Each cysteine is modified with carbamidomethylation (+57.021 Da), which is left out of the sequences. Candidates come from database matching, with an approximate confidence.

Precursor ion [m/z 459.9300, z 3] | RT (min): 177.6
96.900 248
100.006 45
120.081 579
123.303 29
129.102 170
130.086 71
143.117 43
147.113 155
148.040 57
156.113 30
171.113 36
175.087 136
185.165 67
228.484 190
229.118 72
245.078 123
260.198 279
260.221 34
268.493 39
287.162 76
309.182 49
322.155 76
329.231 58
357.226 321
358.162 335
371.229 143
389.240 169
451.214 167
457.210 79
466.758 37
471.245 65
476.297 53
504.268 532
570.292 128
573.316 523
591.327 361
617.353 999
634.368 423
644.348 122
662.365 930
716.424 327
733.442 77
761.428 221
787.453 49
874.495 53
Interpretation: RSIFSAVLDELK
Reliability: high, 99%
PTMs: none; Formula: C62H104N16O19; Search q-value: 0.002; Source protein: Carbamoyl-phosphate synthase [ammonia], mitochondrial (Cps1, Q8C196); Taxon: Mus musculus; Order taken from the database: R1-I3
Annotation:
120.081 → immonium F
129.102 → y1-H2O
130.086 → y1-NH3
143.117 → internal-AV-CO
147.113 → y1
171.113 → internal-AV
229.118 → internal-LD
245.078 → internal-DE
260.198 → y2
287.162 → b5-H2O^2
309.182 → y5^2
329.231 → a3
357.226 → b3
358.162 → internal-LDE
371.229 → y3-H2O
389.240 → y3
471.245 → internal-LDEL
504.268 → y4
573.316 → b5-H2O
591.327 → b5
617.353 → y5
634.368 → a6
644.348 → b6-H2O
662.365 → b6
716.424 → y6
733.442 → a7
761.428 → b7
787.453 → y7
874.495 → y8

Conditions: In terms of species, the sample is from Mus musculus. The sample: material: primary hepatocytes; genotype: liver-specific Cluh knockout. Digestion of the proteins employed trypsin. Tandem mass spectra were obtained on Q Exactive by means of HCD fragmentation.